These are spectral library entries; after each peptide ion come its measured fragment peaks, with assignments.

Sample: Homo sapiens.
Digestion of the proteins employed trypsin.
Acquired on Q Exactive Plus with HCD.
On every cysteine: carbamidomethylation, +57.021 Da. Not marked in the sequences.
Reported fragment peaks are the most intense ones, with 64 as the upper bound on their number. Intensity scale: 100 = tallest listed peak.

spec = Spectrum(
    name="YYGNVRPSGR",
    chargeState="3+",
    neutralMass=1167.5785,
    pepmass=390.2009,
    peakList={101.071: 1.3, 107.049: 2.2, 110.072: 8.8, 112.088: (3.6, "immonium R-NH3"), 115.087: 2.0, 116.071: 1.1, 119.049: 8.3, 120.081: 10.1, 127.051: 1.5, 129.103: 8.6, 130.086: 2.1, 136.076: (100.0, "immonium Y"), 147.044: 4.6, 147.113: 3.5, 149.024: 7.5, 158.093: (2.8, "y1-NH3"), 166.061: 1.1, 169.134: 1.5, 172.072: (4.6, "int. GN"), 175.119: (9.3, "y1"), 186.123: 1.1, 221.092: (1.6, "int. YG"), 226.119: 3.4, 239.150: 1.4, 243.146: 1.6, 252.912: 1.9, 254.116: 1.6, 270.925: 1.1, 285.653: 3.3, 288.203: 2.2, 299.139: (11.6, "a2"), 317.653: 7.1, 319.174: (1.2, "y3"), 335.135: (2.9, "int. YGN"), 336.201: (1.5, "y6++"), 384.710: (1.7, "y7-NH3++"), 399.200: (1.7, "y4-NH3"), 413.223: (2.3, "y8-NH3++"), 414.248: 2.4, 416.225: (15.2, "y4"), 421.733: (44.5, "y8++"), 427.241: (1.9, "int. GNVR"), 473.246: 3.2, 486.240: 1.1, 487.264: 1.7, 494.263: (1.1, "y9-H2O++"), 494.754: (2.7, "y9-NH3++"), 502.230: 1.5, 503.265: (34.7, "y9++"), 537.242: 3.9, 555.301: (5.5, "y5-NH3"), 570.297: 3.2, 590.303: 1.3, 594.304: 1.5, 616.305: 5.8, 634.298: 2.8, 654.371: (2.5, "y6-NH3"), 664.358: 1.2, 668.348: 1.3, 686.358: 1.4, 763.372: 2.8, 768.411: (1.3, "y7-NH3"), 825.429: (2.5, "y8-NH3"), 849.425: 1.5}
)
Estimated confidence: high

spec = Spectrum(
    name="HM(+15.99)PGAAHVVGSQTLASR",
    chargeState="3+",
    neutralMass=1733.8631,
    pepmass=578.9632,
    peakList={101.071: (6.7, "immonium Q"), 110.072: (100.0, "immonium H"), 112.076: 8.5, 112.087: (5.0, "immonium R-NH3"), 115.087: (7.7, "int. AA-CO"), 120.081: 15.7, 129.102: (29.6, "int. VG-CO"), 130.087: 34.2, 131.082: (8.2, "int. AS-CO"), 136.076: 14.7, 143.082: (8.4, "int. AA"), 147.113: 10.2, 157.097: (12.7, "int. VG"), 158.093: (5.5, "y1-NH3"), 159.077: (14.5, "int. AS"), 169.134: 4.7, 173.129: 5.3, 175.106: 21.7, 175.121: (19.8, "y1"), 183.056: 7.1, 185.092: 16.6, 193.109: 12.8, 203.103: 20.5, 204.077: 18.6, 221.103: (14.3, "b2-CH4SO"), 226.119: (6.4, "int. PGA"), 233.132: 10.9, 254.113: 6.0, 261.126: 5.0, 272.124: 14.5, 285.101: (21.4, "b2"), 327.658: 9.0, 343.162: 5.6, 345.662: 16.3, 358.151: 7.6, 359.658: (52.6, "b7++"), 374.211: 6.1, 377.192: 5.2, 406.220: 5.1, 409.193: (7.7, "b8++"), 434.214: (12.8, "int. PGAAH"), 487.251: 8.5, 517.253: (13.6, "b6-CH4SO"), 531.308: 6.5, 533.283: (9.0, "int. PGAAHV"), 547.327: 4.9, 581.251: (34.4, "b6"), 638.272: 11.4, 718.302: 8.5, 725.891: (11.9, "y15++"), 731.329: 7.8, 732.344: 12.3, 739.320: 5.9, 762.407: (6.9, "y7"), 783.428: 7.0, 796.341: 17.1, 803.378: 7.0, 819.433: (51.9, "y8"), 867.381: 7.4, 889.393: 9.5, 890.408: 14.6, 918.501: (59.1, "y9"), 954.408: 14.8, 1017.572: (16.3, "y10")}
)
Estimated confidence: high

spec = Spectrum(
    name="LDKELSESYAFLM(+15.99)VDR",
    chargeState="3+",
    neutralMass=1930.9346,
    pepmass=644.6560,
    peakList={101.071: 12.5, 102.055: (14.5, "immonium E"), 110.072: 26.6, 120.081: (100.0, "immonium F"), 129.102: 35.2, 130.065: 7.2, 130.086: 12.7, 136.076: (66.7, "immonium Y"), 143.118: 15.7, 147.113: 21.4, 158.093: (4.8, "y1-NH3"), 159.076: 6.5, 159.092: 16.9, 171.076: 4.8, 171.113: 6.9, 173.129: 21.1, 175.119: (35.5, "y1"), 177.102: 22.4, 183.113: 6.0, 189.087: 5.7, 191.118: 10.8, 197.129: 6.6, 199.072: 7.6, 199.181: 6.3, 200.140: 8.9, 201.124: (13.1, "a2"), 205.097: 30.2, 215.139: 11.6, 217.082: 5.6, 219.113: 7.7, 219.149: 4.8, 221.128: 4.5, 223.108: 6.9, 228.135: 8.2, 229.118: (6.1, "b2"), 233.165: 8.3, 243.133: 7.1, 260.197: 5.1, 276.134: 20.2, 290.146: (4.5, "y2"), 301.187: 11.2, 389.215: (8.5, "y3"), 401.202: 4.9, 435.236: 4.5, 472.251: (14.5, "y4-CH4SO"), 536.249: (18.5, "y4"), 575.314: 6.1, 585.336: (18.8, "y5-CH4SO"), 596.760: 5.0, 629.286: 5.4, 649.335: (18.3, "y5"), 659.378: 6.3, 672.383: 5.3, 732.404: (26.7, "y6-CH4SO"), 742.377: 8.4, 760.383: 5.6, 784.368: 7.3, 796.404: (16.9, "y6"), 803.439: (17.6, "y7-CH4SO"), 867.438: (11.8, "y7"), 884.430: (5.0, "b8-H2O"), 902.450: (4.7, "b8"), 966.513: 5.0, 1192.500: 4.6}
)
Estimated confidence: fairly high